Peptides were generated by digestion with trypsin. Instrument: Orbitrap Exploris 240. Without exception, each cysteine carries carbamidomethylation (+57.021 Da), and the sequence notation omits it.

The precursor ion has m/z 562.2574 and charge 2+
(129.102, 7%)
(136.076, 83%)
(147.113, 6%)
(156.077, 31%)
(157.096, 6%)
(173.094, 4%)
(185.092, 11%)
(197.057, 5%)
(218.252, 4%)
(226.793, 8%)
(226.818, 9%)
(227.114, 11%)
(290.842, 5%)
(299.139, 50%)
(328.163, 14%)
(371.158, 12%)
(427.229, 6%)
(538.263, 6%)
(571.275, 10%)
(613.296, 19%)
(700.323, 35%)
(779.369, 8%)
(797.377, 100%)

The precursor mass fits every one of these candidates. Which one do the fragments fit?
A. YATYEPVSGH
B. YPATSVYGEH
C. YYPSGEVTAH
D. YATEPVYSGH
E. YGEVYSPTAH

Answer: C, YYPSGEVTAH.

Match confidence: 0.99
Fragment ions: Imm-Y 136.076; y1 156.077; int(PS-CO) 157.096; int(TA) 173.094; int(PS) 185.092; y2 227.114; a2 299.139; y3 328.163; int(PSGE) 371.158; y4 427.229; y5-H2O 538.263; int(PSGEVT) 571.275; y6 613.296; y7 700.323; y8-H2O 779.369; y8 797.377